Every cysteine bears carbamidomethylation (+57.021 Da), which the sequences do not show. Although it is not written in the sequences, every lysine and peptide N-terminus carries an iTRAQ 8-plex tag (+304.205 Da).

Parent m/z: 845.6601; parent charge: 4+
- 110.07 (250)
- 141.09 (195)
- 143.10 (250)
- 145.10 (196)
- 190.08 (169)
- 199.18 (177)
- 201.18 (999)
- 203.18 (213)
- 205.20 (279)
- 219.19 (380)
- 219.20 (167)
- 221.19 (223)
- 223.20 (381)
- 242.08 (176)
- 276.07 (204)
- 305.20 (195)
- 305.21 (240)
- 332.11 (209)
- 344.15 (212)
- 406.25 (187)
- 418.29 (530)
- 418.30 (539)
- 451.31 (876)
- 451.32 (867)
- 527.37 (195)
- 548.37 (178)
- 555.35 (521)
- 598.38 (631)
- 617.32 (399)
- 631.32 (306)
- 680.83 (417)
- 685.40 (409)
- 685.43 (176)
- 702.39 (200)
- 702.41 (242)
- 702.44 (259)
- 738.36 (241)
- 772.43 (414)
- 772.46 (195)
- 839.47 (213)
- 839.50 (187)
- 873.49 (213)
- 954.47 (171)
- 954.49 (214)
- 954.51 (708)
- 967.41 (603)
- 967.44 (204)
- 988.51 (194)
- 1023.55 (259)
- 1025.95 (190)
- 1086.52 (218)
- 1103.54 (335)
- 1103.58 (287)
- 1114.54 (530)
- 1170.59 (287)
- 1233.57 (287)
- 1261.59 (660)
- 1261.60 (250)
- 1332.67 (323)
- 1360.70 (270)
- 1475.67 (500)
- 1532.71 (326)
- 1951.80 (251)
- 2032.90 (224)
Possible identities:
1) LHFHDCFVN(+0.98)GCDGSVLLDDTSSFK (0.98)
Calculated mass: 3378.6110 Da; Error: +0.1 ppm; Share of listed intensity explained: 50%; Cleavages seen: 19 of 23; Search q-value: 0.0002; Neutral mass: 3378.611 Da; Order not fixed by the main ion series: C11-S14
Peak assignments:
- 110.07 (250) immonium H
- 141.09 (195) ?
- 143.10 (250) ?
- 145.10 (196) ?
- 190.08 (169) ?
- 199.18 (177) ?
- 201.18 (999) ?
- 203.18 (213) ?
- 205.20 (279) ?
- 219.19 (380) ?
- 219.20 (167) ?
- 221.19 (223) ?
- 223.20 (381) ?
- 242.08 (176) ?
- 276.07 (204) ?
- 305.20 (195) ?
- 305.21 (240) ?
- 332.11 (209) int. DDT
- 344.15 (212) ?
- 406.25 (187) ?
- 418.29 (530) ?
- 418.30 (539) b1
- 451.31 (876) ?
- 451.32 (867) y1
- 527.37 (195) a2
- 548.37 (178) ?
- 555.35 (521) b2
- 598.38 (631) y2
- 617.32 (399) ?
- 631.32 (306) b7^2
- 680.83 (417) b8^2
- 685.40 (409) y3
- 685.43 (176) ?
- 702.39 (200) ?
- 702.41 (242) b3
- 702.44 (259) ?
- 738.36 (241) b9^2
- 772.43 (414) ?
- 772.46 (195) y4
- 839.47 (213) b4
- 839.50 (187) ?
- 873.49 (213) y5
- 954.47 (171) ?
- 954.49 (214) ?
- 954.51 (708) b5
- 967.41 (603) b14-18^2
- 967.44 (204) ?
- 988.51 (194) y6
- 1023.55 (259) ?
- 1025.95 (190) b15^2
- 1086.52 (218) y7-17
- 1103.54 (335) y7
- 1103.58 (287) ?
- 1114.54 (530) b6
- 1170.59 (287) ?
- 1233.57 (287) ?
- 1261.59 (660) ?
- 1261.60 (250) b7
- 1332.67 (323) a8
- 1360.70 (270) b8
- 1475.67 (500) b9
- 1532.71 (326) b10
- 1951.80 (251) b14
- 2032.90 (224) b15-18

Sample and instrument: The analysed material came from Arachis hypogaea. Sample conditions: run type: fraction series; material: shell; extract: high-pH reversed-phase peptide fraction; itraq channels: mixed treatment conditions. The protease here was trypsin. The instrument in this experiment was TripleTOF 5600.